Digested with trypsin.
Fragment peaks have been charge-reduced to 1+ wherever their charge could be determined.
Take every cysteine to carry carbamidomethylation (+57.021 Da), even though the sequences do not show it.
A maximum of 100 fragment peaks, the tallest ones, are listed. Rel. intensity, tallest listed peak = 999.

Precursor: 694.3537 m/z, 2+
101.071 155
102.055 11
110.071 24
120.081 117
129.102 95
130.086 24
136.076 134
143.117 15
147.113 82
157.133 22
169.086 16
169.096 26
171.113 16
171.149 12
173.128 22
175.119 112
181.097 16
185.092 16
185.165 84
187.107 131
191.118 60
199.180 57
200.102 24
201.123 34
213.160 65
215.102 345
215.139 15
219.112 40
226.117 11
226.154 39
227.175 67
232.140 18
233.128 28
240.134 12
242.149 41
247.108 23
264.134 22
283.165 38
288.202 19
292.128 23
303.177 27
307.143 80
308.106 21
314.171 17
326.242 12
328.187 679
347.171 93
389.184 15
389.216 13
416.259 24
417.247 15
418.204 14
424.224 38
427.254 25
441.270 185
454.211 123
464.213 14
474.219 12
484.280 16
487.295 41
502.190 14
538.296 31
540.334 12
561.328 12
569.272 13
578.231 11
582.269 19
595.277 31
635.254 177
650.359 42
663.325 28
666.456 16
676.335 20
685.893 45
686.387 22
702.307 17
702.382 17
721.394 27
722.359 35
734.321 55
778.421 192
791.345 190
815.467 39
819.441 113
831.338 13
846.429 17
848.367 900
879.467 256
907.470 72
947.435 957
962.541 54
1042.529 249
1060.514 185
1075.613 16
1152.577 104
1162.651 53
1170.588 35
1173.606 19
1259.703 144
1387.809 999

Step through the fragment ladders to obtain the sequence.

The neutral mass of the precursor (m/z 694.3537, 2+) is 1386.693 Da.

For the y series, read from the C-terminus and start from water plus a proton (19.018):
y1 175.119: +156.101 = R
y3 418.204: +243.085 = a gap that fits D + Q, or E + N, or G + W (order open)
y4 578.231: +160.027 = C(+57.02)
y5 635.254: +57.023 = G
y6 734.321: +99.067 = V
y7 791.345: +57.024 = G
y8 848.367: +57.022 = G
y9 947.435: +99.068 = V
y10 1060.514: +113.079 = L/I
y11 1173.606: +113.092 = L/I
MH+ exceeds the last y ion by 214.09, corresponding to a gap that fits D + V (order open)

Take a proton (1.007) as the start and read the b series from the N-terminus:
b2 215.102: +214.095 = a gap that fits D + V (order open)
b3 328.187: +113.085 = L/I
b4 441.270: +113.083 = L/I
b5 540.334: +99.064 = V

Partial sequence: [214.095 Da]LLVGGVGC[243.085 Da]R. Read L as L or I.

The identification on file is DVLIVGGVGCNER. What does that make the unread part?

214.095: DV, 214.095 by calculation
243.085: NE, 243.086 by calculation
Peptide mass: 1386.693 Da (calculated).

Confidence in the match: 0.99
What each peak is: {"immonium E": 102.055, "y1+": 175.119, "int(VL-CO)": 185.165, "a2+": 187.107, "int(LI-CO)": 199.180, "int(VL)": 213.160, "b2+": 215.102, "int(LI)": 227.175, "int(VLI)": 326.242, "b3+": 328.187, "y3+": 418.204, "b4+": 441.270, "y9++": 474.219, "b5+": 540.334, "y4+": 578.231, "y5+": 635.254, "y6+": 734.321, "y7+": 791.345, "y8-NH3+": 831.338, "y8+": 848.367, "y9+": 947.435, "y10+": 1060.514, "y11+": 1173.606}